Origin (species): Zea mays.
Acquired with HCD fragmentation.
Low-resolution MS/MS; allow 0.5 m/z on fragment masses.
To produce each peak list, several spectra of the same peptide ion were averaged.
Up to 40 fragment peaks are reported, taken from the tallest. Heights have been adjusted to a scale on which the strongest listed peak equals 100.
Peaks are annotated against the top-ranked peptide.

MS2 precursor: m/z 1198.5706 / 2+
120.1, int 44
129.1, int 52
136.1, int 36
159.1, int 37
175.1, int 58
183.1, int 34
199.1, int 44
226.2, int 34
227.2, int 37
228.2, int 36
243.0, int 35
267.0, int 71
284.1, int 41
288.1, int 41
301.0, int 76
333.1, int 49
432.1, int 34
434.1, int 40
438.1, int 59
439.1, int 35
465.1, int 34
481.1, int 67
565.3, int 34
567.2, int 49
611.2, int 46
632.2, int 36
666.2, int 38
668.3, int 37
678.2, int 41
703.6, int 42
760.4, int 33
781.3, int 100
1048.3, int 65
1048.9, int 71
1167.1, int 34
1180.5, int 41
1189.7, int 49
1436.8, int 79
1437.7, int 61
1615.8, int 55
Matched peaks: y2 = 333.1; y3 = 434.1; y4 = 565.3; y5 = 678.2; y14 = 1615.8; y18(2+) = 1048.9; b2 = 301.0; b3 = 438.1; b4 = 567.2; b5 = 666.2; b6 = 781.3; b10(2+) = 611.2; b11(2+) = 668.3; y1-H2O = 129.1; b13(2+) or y13(2+) = 760.4; prec-H2O(2+) = 1189.7; imm. W = 159.1
Candidate sequences:
1) YHHEVDPDEVNALAQLMTWK, probability 99%
Molecular formula: C107H158N28O33S; Calculated monoisotopic mass: 2395.1267 Da; Matched intensity: 45%; Bonds covered: 11 of 19; From protein: Glutamate dehydrogenase (GDH1, Q43260); Residues: 71-90; Taxon: Zea mays